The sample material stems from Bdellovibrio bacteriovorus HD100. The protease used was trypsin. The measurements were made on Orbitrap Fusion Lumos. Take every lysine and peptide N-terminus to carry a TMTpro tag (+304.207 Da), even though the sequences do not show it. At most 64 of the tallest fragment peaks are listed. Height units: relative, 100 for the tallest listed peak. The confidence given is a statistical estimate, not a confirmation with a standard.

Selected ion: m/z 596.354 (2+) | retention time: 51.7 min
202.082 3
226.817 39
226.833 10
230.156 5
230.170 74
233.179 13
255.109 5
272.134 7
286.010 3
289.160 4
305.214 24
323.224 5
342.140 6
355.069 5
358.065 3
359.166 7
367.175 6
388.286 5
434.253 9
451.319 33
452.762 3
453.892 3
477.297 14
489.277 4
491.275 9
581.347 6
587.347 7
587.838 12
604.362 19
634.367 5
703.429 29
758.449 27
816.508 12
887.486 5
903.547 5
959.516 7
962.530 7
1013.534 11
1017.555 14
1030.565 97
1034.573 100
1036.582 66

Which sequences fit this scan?
  EGLVLSNR (0.99)

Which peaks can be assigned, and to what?
y2-17	272.134
y2	289.160
tag ion	305.214
y3-17	359.166
b1	434.253
y4	489.277
b2	491.275
prec-18^2	587.347
prec-17^2	587.838
b3	604.362
b4	703.429
y7	758.449
b5	816.508
b6	903.547